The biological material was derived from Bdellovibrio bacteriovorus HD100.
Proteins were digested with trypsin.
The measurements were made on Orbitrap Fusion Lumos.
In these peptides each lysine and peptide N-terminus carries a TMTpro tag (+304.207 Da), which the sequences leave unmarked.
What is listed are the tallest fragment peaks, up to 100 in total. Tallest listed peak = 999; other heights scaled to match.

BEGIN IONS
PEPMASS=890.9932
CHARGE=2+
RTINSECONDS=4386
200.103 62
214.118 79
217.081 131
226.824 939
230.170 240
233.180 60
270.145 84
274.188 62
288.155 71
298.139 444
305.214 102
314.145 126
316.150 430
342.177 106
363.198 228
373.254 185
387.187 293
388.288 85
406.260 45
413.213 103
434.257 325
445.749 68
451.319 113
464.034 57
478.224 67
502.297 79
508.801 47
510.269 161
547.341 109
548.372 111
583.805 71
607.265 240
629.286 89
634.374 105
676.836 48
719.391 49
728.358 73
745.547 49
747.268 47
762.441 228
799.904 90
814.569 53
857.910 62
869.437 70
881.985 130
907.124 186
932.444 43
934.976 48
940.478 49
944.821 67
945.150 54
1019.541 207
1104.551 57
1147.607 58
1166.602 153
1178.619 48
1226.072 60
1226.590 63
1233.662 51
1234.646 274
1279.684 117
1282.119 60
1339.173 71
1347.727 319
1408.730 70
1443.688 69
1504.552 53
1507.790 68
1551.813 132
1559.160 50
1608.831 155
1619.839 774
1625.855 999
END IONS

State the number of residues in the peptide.
It has 12 residues.

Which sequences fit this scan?
ELSQQEFIEVVR 99%

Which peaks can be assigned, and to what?
274.188 y2
305.214 whole tag
373.254 y3
406.260 a1
434.257 b1
502.297 y4
547.341 b2
634.374 b3
881.985 parent-H2O 2+
1019.541 b6
1147.607 y9
1166.602 b7
1234.646 y10
1279.684 b8
1347.727 y11
1408.730 b9
1507.790 b10

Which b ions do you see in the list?
b1, b2, b3, b6, b7, b8, b9 and b10.

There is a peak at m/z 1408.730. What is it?
That's b9 at m/z 1408.730, in other words the first 9 residues (ELSQQEFIE), charge 1+.

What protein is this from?
Acriflavin resistance protein (acrF, Q6MPG6), residues 633 to 644.

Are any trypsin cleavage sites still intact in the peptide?
There are none.